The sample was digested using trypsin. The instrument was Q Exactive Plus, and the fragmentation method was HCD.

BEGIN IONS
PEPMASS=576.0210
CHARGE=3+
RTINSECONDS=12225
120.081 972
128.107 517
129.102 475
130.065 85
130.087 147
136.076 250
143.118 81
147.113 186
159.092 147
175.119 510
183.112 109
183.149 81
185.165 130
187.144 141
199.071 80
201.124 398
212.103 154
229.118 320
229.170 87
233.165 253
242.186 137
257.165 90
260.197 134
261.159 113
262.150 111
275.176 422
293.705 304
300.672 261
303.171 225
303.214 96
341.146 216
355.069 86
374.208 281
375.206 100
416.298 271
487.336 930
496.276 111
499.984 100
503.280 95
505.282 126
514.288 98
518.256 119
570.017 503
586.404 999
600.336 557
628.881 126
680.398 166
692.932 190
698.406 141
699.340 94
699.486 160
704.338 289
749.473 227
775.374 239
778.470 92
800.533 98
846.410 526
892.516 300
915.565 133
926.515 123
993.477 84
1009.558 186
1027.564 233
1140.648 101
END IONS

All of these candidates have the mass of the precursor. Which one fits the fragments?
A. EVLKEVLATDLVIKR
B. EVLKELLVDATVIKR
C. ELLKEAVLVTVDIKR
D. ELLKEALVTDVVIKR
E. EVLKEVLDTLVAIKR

Pick E, EVLKEVLDTLVAIKR.

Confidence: 0.99
Peak labels: y1 at 175.119; y2 at 303.214; y3 at 416.298; y4 at 487.336; y5 at 586.404; y5++ at 293.705; y6 at 699.486; y7 at 800.533; y8 at 915.565; y11++ at 628.881; y12++ at 692.932; y13++ at 749.473; y13+++ at 499.984; b2 at 229.118; b6 at 698.406; b8 at 926.515; b9 at 1027.564; b9++ at 514.288; b10 at 1140.648; b6-H2O at 680.398; b9-H2O at 1009.558; b9-H2O++ at 505.282; a2 at 201.124; precursor-H2O+++ at 570.017; internal-LK at 242.186